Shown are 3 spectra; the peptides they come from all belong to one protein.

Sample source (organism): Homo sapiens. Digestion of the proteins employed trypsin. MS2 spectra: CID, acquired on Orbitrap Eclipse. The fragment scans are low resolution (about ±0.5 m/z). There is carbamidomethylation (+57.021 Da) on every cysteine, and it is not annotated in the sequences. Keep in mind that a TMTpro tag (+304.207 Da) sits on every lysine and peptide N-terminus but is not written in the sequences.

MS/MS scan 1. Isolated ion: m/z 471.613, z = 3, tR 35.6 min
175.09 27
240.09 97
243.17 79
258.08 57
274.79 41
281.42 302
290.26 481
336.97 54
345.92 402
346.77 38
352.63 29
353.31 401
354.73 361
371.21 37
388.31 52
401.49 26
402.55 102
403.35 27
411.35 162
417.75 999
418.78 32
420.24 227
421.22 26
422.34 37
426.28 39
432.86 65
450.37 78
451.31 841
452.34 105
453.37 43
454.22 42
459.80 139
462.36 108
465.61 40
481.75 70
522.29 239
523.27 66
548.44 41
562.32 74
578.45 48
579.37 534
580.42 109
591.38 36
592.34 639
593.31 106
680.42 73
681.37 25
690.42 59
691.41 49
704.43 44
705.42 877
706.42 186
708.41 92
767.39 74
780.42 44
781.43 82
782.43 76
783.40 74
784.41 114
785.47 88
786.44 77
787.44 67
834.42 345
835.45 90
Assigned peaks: y2^2 (290.26), b4^2 (353.31), y3^2 (354.73), y4^2 (411.35), b5^2 (417.75), b1 (420.24), b1 13C (421.22), y1 (451.31), y1 13C (452.34), b6^2 (481.75), y2-17 (562.32), y2 (579.37), y2 13C (580.42), b3 (592.34), b3 13C (593.31), y3-18 (690.42), b4 (705.42), b4 13C (706.42), y3 (708.41), b5 (834.42), b5 13C (835.45)
Top hit: DTALEQK (confidence 0.95)

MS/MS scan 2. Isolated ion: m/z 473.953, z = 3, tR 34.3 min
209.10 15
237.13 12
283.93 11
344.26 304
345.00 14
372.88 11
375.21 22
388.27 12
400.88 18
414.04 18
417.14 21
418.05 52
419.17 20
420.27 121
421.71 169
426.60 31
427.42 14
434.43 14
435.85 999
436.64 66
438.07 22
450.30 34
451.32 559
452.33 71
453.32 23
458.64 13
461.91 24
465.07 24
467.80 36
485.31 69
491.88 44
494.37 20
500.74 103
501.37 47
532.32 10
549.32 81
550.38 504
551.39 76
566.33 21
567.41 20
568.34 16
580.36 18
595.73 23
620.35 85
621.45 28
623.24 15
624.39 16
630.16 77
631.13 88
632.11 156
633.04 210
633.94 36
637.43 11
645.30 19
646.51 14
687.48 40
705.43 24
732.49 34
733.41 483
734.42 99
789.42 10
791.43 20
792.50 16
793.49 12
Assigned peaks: y3^2 (344.26), b1 (420.27), b5^2 (435.85), y1 (451.32), y1 13C (452.33), b6^2 (485.31), y6^2 (500.74), b2 (549.32), y2 (550.38), y2 13C (551.39), b3 (620.35), b3 13C (621.45), y3 (687.48), b4 (733.41), b4 13C (734.42)
Top hit: DEALHVK (confidence 0.99)

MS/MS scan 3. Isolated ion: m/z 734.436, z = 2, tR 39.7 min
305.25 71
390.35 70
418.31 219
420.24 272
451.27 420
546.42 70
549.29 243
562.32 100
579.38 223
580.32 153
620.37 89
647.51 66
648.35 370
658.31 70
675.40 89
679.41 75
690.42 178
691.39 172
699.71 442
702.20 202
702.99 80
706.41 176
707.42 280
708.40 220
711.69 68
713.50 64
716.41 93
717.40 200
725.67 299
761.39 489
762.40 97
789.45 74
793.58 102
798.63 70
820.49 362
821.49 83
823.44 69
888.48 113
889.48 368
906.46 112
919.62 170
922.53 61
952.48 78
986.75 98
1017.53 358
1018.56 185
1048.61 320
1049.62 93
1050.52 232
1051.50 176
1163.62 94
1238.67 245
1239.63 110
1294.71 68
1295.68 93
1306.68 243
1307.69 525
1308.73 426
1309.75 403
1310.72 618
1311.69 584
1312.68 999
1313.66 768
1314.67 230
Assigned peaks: b1 (420.24), y1 (451.27), b2 (549.29), y2-17 (562.32), y2 (579.38), a3 (620.37), b3 (648.35), y3-17 (690.42), y3 (707.42), parent-18^2 (725.67), b4 (761.39), b4 13C (762.40), y4 (820.49), y4 13C (821.49), b5 (889.48), y5 (919.62), b6 (1017.53), b6 13C (1018.56), y6 (1048.61), y6 13C (1049.62)
Top hit: DEVLQQK (confidence 0.99)

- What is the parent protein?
  Microtubule-associated protein 1A (MAP1A, P78559).